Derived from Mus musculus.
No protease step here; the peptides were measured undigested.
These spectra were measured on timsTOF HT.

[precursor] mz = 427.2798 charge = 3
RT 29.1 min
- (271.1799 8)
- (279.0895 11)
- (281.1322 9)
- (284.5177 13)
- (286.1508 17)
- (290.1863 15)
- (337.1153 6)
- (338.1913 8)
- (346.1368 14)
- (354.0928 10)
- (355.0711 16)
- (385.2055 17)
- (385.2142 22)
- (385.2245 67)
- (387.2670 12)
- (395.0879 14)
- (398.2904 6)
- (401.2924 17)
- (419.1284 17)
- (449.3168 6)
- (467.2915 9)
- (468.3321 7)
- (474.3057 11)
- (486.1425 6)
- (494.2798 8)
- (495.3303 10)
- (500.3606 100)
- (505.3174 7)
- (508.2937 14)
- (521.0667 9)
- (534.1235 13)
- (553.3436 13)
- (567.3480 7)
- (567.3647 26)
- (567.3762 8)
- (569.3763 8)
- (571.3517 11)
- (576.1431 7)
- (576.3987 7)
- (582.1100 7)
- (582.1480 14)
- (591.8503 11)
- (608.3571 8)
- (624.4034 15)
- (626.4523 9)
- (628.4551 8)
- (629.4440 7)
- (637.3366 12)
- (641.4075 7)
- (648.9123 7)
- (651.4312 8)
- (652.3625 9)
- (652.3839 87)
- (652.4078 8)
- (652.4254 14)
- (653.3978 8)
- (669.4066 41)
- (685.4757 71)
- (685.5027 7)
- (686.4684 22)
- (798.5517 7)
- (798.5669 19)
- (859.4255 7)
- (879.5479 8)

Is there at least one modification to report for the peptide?
Yes. Reportable: acetylation on the N-terminus.

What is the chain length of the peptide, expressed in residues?
11 residues.

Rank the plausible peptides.
[+42.0106]-SRVPLGKVLLR
ID confidence: 99%
Could also be: nothing close

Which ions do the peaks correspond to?
y3	401.2924
y4	500.3606
y5	628.4551
y6	685.4757
y7	798.5517
b2	286.1508
b3	385.2245
b6	652.3839
b8	879.5479
y2-NH3	271.1799
y10-NH3^2	567.3762
internal-PLGKV	495.3303

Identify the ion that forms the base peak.
That peak, m/z 500.3606, is y4: the last 4 residues (VLLR), charge 1+.

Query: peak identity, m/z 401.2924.
m/z 401.2924 = y3; the last 3 residues (LLR), charge 1+.

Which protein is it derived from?
NKAP domain containing 1 (Nkapd1, E9PUQ3), residues 2 to 12.

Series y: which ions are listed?
y3, y4, y5, y6 and y7.